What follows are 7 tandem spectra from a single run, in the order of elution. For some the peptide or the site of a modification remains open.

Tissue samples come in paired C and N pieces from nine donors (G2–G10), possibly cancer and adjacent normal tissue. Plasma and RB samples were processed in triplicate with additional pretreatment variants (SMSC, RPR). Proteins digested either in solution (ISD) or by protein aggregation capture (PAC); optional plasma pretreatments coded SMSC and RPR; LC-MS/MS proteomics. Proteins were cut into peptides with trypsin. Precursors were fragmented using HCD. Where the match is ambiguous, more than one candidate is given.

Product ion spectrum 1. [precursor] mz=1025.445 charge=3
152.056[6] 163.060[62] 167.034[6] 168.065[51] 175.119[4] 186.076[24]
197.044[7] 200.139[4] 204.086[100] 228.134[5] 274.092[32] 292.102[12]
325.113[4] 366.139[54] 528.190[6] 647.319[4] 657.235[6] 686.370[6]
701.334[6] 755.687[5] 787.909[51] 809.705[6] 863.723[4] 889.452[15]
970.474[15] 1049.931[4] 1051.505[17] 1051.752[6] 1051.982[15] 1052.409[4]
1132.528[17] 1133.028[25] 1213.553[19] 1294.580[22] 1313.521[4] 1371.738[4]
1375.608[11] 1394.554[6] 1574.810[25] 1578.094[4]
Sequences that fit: not identified

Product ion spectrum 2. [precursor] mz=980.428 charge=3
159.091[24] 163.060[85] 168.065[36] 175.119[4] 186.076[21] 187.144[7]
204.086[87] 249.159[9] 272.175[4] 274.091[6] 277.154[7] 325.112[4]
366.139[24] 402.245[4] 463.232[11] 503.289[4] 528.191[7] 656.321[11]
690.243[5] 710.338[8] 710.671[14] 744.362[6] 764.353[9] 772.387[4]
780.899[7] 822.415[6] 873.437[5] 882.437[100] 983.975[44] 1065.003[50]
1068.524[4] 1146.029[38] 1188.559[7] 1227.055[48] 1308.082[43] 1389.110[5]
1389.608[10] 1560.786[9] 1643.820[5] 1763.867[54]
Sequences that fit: {"LYWISSGNHTINR plus an N-glycan near 1378 Da; its composition is open": "90%"}
Peaks accounted for: immonium W 159.091 | ox HexNAc-2H2O 168.065 | y1 175.119 | ox HexNAc-H2O 186.076 | ox HexNAc 204.086 | a2 249.159 | b2 277.154 | ox HexHexNAc 366.139 | y3 402.245 | b3 463.232 | y4 503.289 | ox Hex2HexNAc 528.191 | Y2+++ 656.321 | Y3+++ 710.338 | Y3+++ isotope 710.671 | Y4+++ 764.353 | Y0++ 780.899 | Y1++ 882.437 | Y2++ 983.975 | Y3++ 1065.003 | Y4++ 1146.029 | Y5++ 1227.055 | Y0 1560.786 | Y1 1763.867

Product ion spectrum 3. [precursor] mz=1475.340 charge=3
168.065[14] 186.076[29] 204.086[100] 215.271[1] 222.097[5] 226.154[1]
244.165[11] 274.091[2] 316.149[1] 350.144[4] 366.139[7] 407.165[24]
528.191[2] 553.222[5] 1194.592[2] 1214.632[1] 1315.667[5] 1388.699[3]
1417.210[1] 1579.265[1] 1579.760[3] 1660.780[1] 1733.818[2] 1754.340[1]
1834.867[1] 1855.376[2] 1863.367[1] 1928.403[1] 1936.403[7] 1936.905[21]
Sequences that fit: not identified

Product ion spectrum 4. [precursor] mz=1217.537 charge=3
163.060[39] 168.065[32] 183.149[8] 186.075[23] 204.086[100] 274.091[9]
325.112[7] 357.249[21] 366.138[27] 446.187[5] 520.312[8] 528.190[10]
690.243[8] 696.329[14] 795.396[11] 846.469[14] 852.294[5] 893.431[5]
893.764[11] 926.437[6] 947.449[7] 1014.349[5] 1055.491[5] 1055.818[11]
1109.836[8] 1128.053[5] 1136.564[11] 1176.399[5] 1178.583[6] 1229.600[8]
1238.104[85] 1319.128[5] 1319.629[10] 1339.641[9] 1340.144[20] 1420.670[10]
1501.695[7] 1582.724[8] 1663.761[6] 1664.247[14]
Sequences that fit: {"DSSGVIHVMLNGSEPTGAYPIK with an N-glycan of about 1378 Da, composition not settled": "90%"}
Peaks accounted for: ox HexNAc-2H2O 168.065 | ox HexNAc-H2O 186.075 | ox HexNAc 204.086 | y3 357.249 | ox HexHexNAc 366.138 | b5 446.187 | y4 520.312 | ox Hex2HexNAc 528.190 | b7 696.329 | b8 795.396 | y8 846.469 | Y2+++ 893.431 | Y2+++ isotope 893.764 | b9 926.437 | Y3+++ 947.449 | Y5+++ 1055.491 | Y5+++ isotope 1055.818 | Y0++ 1136.564 | Y1++ 1238.104 | Y2++ 1339.641 | Y2++ isotope 1340.144 | Y3++ 1420.670 | Y4++ 1501.695 | Y5++ 1582.724 | b17-H2O 1663.761

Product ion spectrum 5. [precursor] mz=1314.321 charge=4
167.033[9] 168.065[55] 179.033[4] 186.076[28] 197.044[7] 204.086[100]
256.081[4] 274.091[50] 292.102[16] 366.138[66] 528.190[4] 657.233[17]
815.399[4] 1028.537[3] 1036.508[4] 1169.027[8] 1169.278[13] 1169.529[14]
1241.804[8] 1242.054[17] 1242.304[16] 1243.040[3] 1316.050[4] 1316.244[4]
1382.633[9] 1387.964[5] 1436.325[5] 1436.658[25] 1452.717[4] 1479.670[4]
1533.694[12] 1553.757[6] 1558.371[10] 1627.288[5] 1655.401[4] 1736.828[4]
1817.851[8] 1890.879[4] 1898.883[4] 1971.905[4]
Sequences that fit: unidentified

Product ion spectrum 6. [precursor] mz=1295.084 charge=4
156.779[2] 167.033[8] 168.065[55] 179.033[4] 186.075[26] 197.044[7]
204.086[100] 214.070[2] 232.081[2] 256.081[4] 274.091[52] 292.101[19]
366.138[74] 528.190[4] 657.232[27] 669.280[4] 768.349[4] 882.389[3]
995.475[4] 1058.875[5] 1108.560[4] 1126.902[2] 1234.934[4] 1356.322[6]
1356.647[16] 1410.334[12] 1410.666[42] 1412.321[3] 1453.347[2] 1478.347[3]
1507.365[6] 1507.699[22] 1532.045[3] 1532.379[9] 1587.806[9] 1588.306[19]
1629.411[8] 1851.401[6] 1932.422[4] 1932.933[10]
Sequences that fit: {"ESVTDHVNLITPLEKPLQN(+2204.77)FTLC(+57.02)FR at M+1": "90%"}
Explained intensity: 72%
Residues whose order the peaks leave open: E1-H6, T11-R25
Peaks accounted for: ox HexNAc-2H2O 168.065 | ox HexNAc-H2O 186.075 | ox HexNAc 204.086 | ox NeuAc-H2O 274.091 | ox NeuAc 292.101 | ox HexHexNAc 366.138 | ox Hex2HexNAc 528.190 | ox HexHexNAcNeuAc 657.232 | b6 669.280 | b7 768.349 | b8 882.389 | b9 995.475 | Y1+++ 1058.875 | b10 1108.560 | Y1++ 1587.806 | Y1++ isotope 1588.306 | Y4++ 1851.401 | Y5++ 1932.422 | Y5++ isotope 1932.933

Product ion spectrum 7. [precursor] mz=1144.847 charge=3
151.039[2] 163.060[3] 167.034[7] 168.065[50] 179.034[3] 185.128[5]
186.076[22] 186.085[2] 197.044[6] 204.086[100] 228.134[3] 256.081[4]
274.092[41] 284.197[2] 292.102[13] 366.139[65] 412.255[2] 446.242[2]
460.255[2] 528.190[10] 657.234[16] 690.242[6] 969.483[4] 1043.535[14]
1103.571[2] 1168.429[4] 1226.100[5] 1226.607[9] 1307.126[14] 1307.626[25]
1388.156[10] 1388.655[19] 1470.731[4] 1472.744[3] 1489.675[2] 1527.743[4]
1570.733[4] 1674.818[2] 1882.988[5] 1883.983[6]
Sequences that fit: unknown